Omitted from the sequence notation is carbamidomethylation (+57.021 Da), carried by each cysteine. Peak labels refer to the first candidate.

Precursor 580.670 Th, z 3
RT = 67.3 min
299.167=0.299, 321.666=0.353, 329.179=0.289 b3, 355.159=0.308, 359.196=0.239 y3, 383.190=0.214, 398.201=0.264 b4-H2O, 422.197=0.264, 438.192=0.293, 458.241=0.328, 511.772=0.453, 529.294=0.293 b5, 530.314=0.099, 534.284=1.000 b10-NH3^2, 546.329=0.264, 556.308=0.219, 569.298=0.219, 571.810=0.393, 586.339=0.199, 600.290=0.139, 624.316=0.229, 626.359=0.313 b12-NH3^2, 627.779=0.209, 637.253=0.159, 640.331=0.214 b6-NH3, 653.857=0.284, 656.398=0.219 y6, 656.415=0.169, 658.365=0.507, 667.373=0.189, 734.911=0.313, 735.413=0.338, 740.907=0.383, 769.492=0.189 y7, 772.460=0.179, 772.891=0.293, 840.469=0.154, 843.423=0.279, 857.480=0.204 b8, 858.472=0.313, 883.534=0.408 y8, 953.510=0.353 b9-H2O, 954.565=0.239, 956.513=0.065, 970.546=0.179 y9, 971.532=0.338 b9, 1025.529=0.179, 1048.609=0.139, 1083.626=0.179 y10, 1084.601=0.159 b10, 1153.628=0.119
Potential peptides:
#1 KEASIQISNIALIDPK - high
Intensity explained: 36%
Backbone bonds with an ion: 8 of 15
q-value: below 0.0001
From protein: Large ribosomal subunit protein uL24 (rplX, A5FMY9)
Residues: 62-77
Residues whose order the peaks leave open: K1-A3, S4-I5, A11-I13, D14-K16

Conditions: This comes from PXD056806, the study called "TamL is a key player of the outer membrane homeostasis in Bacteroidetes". Species sampled: Flavobacterium johnsoniae. Sample details: medium: CYE medium. Cleaved with trypsin. Measurements were performed with timsTOF Pro as the instrument.